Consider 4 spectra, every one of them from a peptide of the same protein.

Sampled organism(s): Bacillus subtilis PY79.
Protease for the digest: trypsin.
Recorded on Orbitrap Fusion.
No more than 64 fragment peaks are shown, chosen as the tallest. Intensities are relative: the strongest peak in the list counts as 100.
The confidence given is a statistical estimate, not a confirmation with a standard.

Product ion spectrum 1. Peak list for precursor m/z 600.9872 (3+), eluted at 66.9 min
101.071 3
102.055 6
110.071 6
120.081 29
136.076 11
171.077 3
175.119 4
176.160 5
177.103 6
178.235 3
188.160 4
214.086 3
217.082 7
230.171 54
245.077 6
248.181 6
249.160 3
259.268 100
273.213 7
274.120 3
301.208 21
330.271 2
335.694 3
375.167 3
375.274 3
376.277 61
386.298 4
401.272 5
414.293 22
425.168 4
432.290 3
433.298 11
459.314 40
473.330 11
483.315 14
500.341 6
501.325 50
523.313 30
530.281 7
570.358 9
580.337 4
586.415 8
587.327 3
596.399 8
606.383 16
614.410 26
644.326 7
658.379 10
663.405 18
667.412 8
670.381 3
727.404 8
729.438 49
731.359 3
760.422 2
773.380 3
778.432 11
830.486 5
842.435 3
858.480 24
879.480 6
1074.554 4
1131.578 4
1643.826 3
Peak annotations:
102.06 → imm(E)
120.08 → imm(F)
217.08 → TD internal
230.17 → intact tag
245.08 → N(deam)E internal
273.21 → a1
301.21 → b1
335.69 → y3²⁺
376.28 → y1
386.30 → a2
414.29 → b2
459.31 → y2-CH4SO
473.33 → a3
483.32 → b3-H2O
501.33 → b3
523.31 → y2
586.42 → a4
596.40 → b4-H2O
606.38 → y3-CH4SO
614.41 → b4
663.41 → y4-CH4SO
670.38 → y3
727.40 → y4
729.44 → b5
778.43 → y5-CH4SO
830.49 → a6
842.44 → y5
858.48 → b6
879.48 → y6-CH4SO
1074.55 → b8
1131.58 → b9
Best match: (tmt)-ALSLN(deam)ETDGFM(ox)K(tmt), 99%

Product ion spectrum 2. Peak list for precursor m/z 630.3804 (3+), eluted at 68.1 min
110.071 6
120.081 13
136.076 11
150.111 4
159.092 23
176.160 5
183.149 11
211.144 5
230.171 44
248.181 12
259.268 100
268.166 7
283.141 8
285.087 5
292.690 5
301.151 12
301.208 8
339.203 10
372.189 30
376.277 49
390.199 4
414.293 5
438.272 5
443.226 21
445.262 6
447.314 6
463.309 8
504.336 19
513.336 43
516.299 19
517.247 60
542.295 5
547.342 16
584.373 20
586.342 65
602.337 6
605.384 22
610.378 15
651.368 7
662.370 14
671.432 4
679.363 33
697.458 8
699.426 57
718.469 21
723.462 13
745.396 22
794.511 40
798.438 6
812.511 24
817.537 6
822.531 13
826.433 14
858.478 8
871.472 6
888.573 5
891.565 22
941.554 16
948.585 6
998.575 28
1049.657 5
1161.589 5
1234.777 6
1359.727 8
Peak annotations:
110.07 → imm(H)
230.17 → intact tag
292.69 → y3²⁺
301.21 → b1
376.28 → y1
414.29 → b2
513.34 → y2
584.37 → y3
586.34 → b4
671.43 → a5
697.46 → y4
699.43 → b5
794.51 → y5
812.51 → b6
891.57 → y6
941.55 → b7
948.59 → y7
998.58 → b8
Best match: (tmt)-AIGDIIEGPPLAHK(tmt), 99%

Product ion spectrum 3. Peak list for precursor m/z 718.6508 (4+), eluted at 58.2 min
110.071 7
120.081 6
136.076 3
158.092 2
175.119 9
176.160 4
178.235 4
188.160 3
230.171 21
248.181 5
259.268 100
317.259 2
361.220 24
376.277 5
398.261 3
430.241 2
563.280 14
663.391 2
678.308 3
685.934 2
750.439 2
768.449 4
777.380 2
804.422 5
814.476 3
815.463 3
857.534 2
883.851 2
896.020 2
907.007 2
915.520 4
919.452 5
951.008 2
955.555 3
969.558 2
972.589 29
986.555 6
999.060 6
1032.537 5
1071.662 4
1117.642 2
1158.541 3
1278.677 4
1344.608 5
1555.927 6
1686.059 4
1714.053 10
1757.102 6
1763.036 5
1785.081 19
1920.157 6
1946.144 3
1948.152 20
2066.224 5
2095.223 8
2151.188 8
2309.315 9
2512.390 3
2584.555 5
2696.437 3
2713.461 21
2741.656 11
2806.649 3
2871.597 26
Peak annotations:
120.08 → imm(F)
136.08 → imm(Y)
158.09 → y1-NH3
175.12 → y1
230.17 → intact tag
361.22 → y3
563.28 → y5
678.31 → y6
777.38 → y7
857.53 → b10²⁺
955.56 → b5-NH3
972.59 → b5
1071.66 → b6
1158.54 → y10
1344.61 → y12
1686.06 → a10
1714.05 → b10
1757.10 → a11
1785.08 → b11
1920.16 → a12
1948.15 → b12
2095.22 → b13
2309.32 → b15
2871.60 → precursor
Best match: (tmt)-GNK(tmt)VDVVK(tmt)GEAYFVDSN(deam)SVR, 98%

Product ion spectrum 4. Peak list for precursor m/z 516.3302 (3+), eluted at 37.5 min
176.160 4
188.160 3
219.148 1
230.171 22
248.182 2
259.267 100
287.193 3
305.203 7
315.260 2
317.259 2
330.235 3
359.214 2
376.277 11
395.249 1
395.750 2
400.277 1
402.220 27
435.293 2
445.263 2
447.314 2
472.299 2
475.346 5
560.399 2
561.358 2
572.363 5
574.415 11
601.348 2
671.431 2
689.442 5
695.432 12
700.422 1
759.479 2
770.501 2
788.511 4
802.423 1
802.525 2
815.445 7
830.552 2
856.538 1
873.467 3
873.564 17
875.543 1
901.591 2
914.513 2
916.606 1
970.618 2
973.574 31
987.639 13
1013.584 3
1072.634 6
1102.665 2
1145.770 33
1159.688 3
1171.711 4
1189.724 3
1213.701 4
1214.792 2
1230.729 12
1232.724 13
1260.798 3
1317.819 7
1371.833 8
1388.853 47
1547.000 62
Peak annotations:
230.17 → intact tag
287.19 → b1
376.28 → y1
402.22 → b2
475.35 → y2
572.36 → N(deam)K(tmt)V internal
574.42 → y3
671.43 → y4-H2O
689.44 → y4
759.48 → b3
770.50 → y5-H2O
788.51 → y5
973.57 → b5
1072.63 → b6
1145.77 → y6
1171.71 → b7
1260.80 → y7
Best match: (tmt)-GN(deam)K(tmt)VDVVK(tmt), 99%

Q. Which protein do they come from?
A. Dihydrolipoyl dehydrogenase (pdhD, P21880).

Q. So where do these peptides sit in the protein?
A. GNKVDVVK (109-116), GNKVDVVKGEAYFVDSNSVR (109-128), AIGDIIEGPPLAHK (312-325), ALSLNETDGFMK (389-400).

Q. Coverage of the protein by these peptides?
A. Residue count: 46 covered of 470 total (10%).